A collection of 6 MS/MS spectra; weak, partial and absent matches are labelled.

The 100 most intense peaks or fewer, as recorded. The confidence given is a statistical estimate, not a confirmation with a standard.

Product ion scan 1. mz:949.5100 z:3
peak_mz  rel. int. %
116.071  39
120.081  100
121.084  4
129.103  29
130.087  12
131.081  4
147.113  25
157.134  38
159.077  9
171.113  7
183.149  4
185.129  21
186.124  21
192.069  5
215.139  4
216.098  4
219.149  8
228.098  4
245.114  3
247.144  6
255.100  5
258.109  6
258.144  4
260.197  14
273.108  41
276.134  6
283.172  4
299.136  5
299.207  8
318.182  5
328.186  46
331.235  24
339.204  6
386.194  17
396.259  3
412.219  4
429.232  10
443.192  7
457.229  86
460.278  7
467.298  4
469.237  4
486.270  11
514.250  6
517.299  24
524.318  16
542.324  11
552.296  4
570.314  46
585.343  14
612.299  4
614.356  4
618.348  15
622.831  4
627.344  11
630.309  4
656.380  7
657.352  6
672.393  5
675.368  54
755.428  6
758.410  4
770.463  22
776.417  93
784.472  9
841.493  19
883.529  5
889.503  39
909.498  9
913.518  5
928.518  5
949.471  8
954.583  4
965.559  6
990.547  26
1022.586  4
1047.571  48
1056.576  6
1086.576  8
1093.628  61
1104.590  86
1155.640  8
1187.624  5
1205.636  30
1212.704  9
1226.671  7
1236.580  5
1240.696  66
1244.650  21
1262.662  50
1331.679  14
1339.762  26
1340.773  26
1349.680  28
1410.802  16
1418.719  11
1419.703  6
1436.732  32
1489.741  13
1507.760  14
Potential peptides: {"AIE[+14.0157]EIGKPLGAFVASSGTGGTITGTGEALK": "90%"}
PTMs: methylation on E3; Backbone bonds with an ion: 26 of 29; Residues whose order the peaks leave open: A1-I2, G6-K7, P8-L9
Fragment matches: y(1) 147.11 | y(2) 260.20 | y(3) 331.24 | y(4) 460.28 | y(5) 517.30 | y(6) 618.35 | y(7) 675.37 | y(8) 776.42 | y(9) 889.50 | y(10) 990.55 | y(11) 1047.57 | y(12) 1104.59 | y(13) 1205.64 | y(14) 1262.66 | y(15) 1349.68 | y(16) 1436.73 | y(17) 1507.76 | b(2) 185.13 | b(3) 328.19 | b(4) 457.23 | b(5) 570.31 | b(7) 755.43 | b(9) 965.56 | b(10) 1022.59 | b(11) 1093.63 | b(12) 1240.70 | b(13) 1339.76 | b(14) 1410.80 | b(23)^2 1086.58 | y(1)-H2O 129.10 | y(1)-NH3 130.09 | y(7)-H2O 657.35 | y(8)-H2O 758.41 | y(13)-H2O 1187.62 | y(14)-H2O 1244.65 | y(14)-H2O^2 622.83 | y(16)-H2O 1418.72 | y(16)-NH3 1419.70 | y(17)-H2O 1489.74 | b(5)-H2O 552.30 | a(2) 157.13 | a(4) 429.23 | a(12) 1212.70 | int. AS-CO 131.08 | int. AS 159.08 | int. IG 171.11 | int. GK 186.12 | int. TI 215.14 | int. GTG 216.10 | int. FV-CO 219.15 | int. E[+14.0157]E-CO 245.11 | int. FV 247.14 | int. E[+14.0157]E-H2O 255.10 | int. GEA 258.11 | int. VAS 258.14 | int. E[+14.0157]E 273.11 | int. GAF 276.13 | int. IGK 299.21 | int. AFV 318.18 | int. PLGA 339.20 | int. IE[+14.0157]E 386.19 | int. IGKP 396.26 | int. PLGAF 486.27 | int. PLGAFV 585.34 | F immonium 120.08 | F immonium isotope 121.08 | b(13) isotope 1340.77

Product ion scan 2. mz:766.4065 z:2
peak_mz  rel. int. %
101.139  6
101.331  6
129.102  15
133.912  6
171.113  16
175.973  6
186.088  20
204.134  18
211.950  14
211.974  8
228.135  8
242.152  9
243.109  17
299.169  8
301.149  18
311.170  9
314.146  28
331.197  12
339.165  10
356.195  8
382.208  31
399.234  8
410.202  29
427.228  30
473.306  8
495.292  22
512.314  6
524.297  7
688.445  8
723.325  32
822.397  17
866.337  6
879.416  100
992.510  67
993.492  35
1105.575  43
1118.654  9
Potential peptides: {"LGANAILGVSMAC[+71.0371]AR[+14.0157]": "35%"}
Fragment matches: y(6) 723.33 | y(7) 822.40 | y(8) 879.42 | y(9) 992.51 | y(10) 1105.58 | b(2) 171.11 | b(3) 242.15 | b(4) 356.20 | b(5) 427.23 | b(4)-NH3 339.17 | b(5)-NH3 410.20 | a(5) 399.23 | int. AN 186.09 | int. GAN 243.11 | int. NAI 299.17 | int. GANA 314.15

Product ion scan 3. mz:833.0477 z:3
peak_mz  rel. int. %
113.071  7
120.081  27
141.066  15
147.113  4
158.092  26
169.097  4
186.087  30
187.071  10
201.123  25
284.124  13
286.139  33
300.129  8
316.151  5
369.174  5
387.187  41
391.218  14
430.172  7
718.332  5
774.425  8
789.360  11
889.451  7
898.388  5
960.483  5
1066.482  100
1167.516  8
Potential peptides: {"NANFTGEHFADQEFDVNAVTE[+14.0157]K": "40%"}
Fragment matches: y(1) 147.11 | y(3) 391.22 | y(7) 774.43 | y(8) 889.45 | b(2) 186.09 | b(3) 300.13 | b(4)-NH3 430.17 | b(21)-NH3^2 1167.52 | a(2) 158.09 | F immonium 120.08

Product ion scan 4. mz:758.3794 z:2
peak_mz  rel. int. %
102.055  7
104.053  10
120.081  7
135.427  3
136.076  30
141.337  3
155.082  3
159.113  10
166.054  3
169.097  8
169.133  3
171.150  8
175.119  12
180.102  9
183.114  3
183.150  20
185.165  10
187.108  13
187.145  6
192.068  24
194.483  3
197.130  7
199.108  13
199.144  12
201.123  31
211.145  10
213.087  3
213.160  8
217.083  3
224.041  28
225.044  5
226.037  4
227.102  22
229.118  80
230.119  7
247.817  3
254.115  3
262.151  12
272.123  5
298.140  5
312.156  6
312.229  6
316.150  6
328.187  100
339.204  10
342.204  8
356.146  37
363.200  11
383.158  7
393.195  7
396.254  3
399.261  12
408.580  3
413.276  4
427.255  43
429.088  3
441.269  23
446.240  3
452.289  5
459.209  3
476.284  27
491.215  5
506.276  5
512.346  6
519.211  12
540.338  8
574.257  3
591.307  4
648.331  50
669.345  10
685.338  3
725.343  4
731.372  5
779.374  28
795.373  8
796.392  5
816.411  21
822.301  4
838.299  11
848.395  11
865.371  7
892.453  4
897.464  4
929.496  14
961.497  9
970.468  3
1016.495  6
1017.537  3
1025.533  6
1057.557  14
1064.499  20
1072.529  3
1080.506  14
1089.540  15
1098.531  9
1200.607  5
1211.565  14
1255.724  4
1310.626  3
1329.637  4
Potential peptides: {"VSEE[+14.0157]QLFYLMSR": "90%"}
PTMs: methylation on E4; Backbone bonds with an ion: 10 of 11; Residues whose order the peaks leave open: V1-S2
Fragment matches: y(1) 175.12 | y(2) 262.15 | y(3) 393.20 | y(4) 506.28 | y(5) 669.35 | y(6) 816.41 | y(7) 929.50 | y(8) 1057.56 | y(9) 1200.61 | y(10) 1329.64 | b(2) 187.11 | b(3) 316.15 | b(4) 459.21 | b(2)-H2O 169.10 | b(3)-H2O 298.14 | a(2) 159.11 | E immonium 102.06 | M immonium 104.05 | F immonium 120.08 | Y immonium 136.08

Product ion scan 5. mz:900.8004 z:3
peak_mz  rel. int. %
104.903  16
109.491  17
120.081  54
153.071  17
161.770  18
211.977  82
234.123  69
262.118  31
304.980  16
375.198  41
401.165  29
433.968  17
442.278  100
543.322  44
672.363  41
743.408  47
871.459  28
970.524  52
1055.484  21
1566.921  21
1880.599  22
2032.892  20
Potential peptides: unknown

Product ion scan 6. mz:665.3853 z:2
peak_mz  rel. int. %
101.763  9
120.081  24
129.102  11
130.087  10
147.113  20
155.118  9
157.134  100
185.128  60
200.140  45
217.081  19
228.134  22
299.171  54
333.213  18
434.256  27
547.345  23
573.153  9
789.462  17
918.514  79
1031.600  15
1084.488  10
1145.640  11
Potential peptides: {"ALNIEEIITSVK": "75%"}
Fragment matches: y(1) 147.11 | y(3) 333.21 | y(5) 547.35 | y(8) 918.51 | y(9) 1031.60 | y(10) 1145.64 | b(2) 185.13 | b(3) 299.17 | y(1)-H2O 129.10 | y(1)-NH3 130.09 | a(2) 157.13 | int. LN-CO 200.14 | int. LN 228.13

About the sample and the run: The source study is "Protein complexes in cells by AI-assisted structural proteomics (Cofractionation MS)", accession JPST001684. The sample under study is from Bacillus subtilis subsp. subtilis str. 168. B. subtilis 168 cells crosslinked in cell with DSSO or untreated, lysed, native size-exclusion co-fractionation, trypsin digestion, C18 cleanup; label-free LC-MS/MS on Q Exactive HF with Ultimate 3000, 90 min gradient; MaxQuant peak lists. Enzyme: trypsin.